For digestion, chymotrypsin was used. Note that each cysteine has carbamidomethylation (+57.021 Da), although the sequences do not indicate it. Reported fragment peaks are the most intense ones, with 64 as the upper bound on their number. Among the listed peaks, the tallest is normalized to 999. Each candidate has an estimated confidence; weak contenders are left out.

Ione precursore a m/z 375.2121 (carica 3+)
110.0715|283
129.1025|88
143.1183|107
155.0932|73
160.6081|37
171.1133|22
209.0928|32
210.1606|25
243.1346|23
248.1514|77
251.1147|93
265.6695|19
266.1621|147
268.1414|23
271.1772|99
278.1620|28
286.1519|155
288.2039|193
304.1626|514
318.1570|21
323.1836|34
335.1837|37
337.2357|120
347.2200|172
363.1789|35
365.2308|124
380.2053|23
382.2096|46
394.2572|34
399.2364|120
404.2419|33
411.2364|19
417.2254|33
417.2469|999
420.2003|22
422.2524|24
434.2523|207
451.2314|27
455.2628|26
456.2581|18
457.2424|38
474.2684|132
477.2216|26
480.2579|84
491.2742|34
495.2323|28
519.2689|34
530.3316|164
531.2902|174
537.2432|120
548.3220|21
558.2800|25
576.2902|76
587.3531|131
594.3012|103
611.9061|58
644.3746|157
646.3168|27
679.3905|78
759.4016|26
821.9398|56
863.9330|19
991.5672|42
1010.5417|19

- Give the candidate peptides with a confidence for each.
  HKVDGGIERL
Assignment confidence: near certain, 99%

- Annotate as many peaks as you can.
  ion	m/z
Imm-H	110.0715
GI-CO internal	143.1183
GI internal	171.1133
IE internal	243.1346
b2-H2O	248.1514
y4^2	265.6695
b2	266.1621
ER-H2O internal	268.1414
y2-NH3	271.1772
ER internal	286.1519
y2	288.2039
a3	337.2357
b3-H2O	347.2200
b3	365.2308
y7^2	380.2053
y3-H2O	399.2364
y3	417.2469
GIER internal	456.2581
b4	480.2579
b5-H2O	519.2689
y4	530.3316
b6-H2O	576.2902
y5	587.3531
b6	594.3012
y6	644.3746
y7	759.4016

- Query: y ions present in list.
  y2, y3, y4, y5, y6 and y7.